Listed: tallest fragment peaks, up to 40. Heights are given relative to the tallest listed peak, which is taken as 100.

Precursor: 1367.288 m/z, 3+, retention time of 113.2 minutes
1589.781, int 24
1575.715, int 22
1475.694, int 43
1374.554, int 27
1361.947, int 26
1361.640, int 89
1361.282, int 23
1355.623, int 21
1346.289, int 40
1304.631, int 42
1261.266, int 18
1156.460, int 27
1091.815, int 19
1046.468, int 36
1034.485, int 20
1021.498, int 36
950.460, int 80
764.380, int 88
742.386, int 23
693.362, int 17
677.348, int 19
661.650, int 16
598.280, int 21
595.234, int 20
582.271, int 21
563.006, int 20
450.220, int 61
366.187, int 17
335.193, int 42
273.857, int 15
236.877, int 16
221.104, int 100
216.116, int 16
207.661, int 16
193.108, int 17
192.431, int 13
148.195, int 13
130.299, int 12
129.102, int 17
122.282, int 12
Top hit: unassigned

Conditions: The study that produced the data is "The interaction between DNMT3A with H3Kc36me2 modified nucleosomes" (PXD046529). Taxon: Homo sapiens. Experimental condition: material: recombinant DNMT3A1 (1-427) in complex with H3Kc36me2 nucleosomes; treatment: EDC/sulfo-NHS cross-linking; extract: gel bands above DNMT3A1 1-427, tryptic digest. The proteins had been digested by trypsin. The data come from Orbitrap Fusion Lumos.